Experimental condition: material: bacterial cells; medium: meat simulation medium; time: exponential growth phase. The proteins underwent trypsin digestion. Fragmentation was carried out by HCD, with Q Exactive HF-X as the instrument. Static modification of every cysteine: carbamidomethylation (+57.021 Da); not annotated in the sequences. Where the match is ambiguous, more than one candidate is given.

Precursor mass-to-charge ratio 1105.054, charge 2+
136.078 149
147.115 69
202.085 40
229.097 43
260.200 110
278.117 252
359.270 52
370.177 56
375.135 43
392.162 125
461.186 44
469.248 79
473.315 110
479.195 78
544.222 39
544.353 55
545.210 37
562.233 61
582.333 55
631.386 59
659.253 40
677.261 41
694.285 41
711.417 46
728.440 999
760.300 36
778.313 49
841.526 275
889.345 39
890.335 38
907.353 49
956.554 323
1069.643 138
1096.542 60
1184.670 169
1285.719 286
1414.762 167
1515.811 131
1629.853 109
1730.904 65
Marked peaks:
y1 147.115
y2 260.200
y3 359.270
y4 473.315
y5 544.353
y6 631.386
y7 728.440
y8 841.526
y9 956.554
y10 1069.643
y11 1184.670
y12 1285.719
y13 1414.762
y14 1515.811
y15 1629.853
y16 1730.904
b2 278.117
b3 392.162
b4 479.195
b6 694.285
y7-NH3 711.417
b3-NH3 375.135
b4-H2O 461.186
b5-H2O 562.233
b6-NH3 677.261
b7-NH3 778.313
b8-NH3 907.353
p-NH3++ 1096.542
internal NS 202.085
internal NN 229.097
internal PSAN 370.177
internal PSANV 469.248
internal PSANVL 582.333
immonium Y 136.078
Putative peptide: YNNSTNTETDIDLPSANVLK
Posterior probability: 0.99
Modified residues: none | Theoretical neutral mass: 2208.0546 Da